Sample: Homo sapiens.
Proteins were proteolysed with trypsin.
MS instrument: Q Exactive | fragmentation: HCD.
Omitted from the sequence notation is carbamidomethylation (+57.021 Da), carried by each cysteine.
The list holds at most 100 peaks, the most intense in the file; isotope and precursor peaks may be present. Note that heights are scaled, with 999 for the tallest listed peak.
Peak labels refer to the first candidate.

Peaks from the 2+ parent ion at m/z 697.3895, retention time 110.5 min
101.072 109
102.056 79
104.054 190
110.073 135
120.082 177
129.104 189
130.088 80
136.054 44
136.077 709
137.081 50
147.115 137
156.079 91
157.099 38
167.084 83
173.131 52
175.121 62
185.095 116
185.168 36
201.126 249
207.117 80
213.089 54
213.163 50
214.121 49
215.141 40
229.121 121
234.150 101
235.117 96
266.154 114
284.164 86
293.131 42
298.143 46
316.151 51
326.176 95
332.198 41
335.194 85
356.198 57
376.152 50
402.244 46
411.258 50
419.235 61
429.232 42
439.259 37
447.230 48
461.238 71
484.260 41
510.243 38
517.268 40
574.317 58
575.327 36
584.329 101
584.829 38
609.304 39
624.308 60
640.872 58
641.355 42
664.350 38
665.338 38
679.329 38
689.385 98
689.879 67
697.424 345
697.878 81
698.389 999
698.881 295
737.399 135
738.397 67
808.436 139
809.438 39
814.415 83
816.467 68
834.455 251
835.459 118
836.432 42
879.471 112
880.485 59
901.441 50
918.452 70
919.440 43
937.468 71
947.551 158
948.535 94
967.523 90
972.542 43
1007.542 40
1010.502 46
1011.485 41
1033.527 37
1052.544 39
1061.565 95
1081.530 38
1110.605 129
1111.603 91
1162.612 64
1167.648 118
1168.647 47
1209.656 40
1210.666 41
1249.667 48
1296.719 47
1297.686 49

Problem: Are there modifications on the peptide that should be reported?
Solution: No, there is none to report.

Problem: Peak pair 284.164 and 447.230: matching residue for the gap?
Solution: That is a gap of 163.066, so it matches tyrosine (Y) (residue mass 163.063).

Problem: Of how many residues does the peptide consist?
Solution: It contains 12 residues.

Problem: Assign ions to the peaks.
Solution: 175.121 = y1, 402.244 = y3, 517.268 = y4, 664.350 = y5, 834.455 = y7, 947.551 = y8, 1110.605 = y9, 1209.656 = y10, 1296.719 = y11, 185.095 = b2, 284.164 = b3, 447.230 = b4, 167.084 = b2-18, 266.154 = b3-18, 157.099 = a2, 419.235 = a4, 120.082 = F immonium, 136.077 = Y immonium, 137.081 = Y immonium+i, 835.459 = y7+i, 1111.603 = y9+i, 1210.666 = y10+i

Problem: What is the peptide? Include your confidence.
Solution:
1) PSVYLGLFDINR	99%

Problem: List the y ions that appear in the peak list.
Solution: y1, y3, y4, y5, y7, y8, y9, y10 and y11.

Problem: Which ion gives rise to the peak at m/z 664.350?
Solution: The signal at m/z 664.350 corresponds to y5, namely the last 5 residues (FDINR), charge 1+.

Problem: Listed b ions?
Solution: b2, b3 and b4.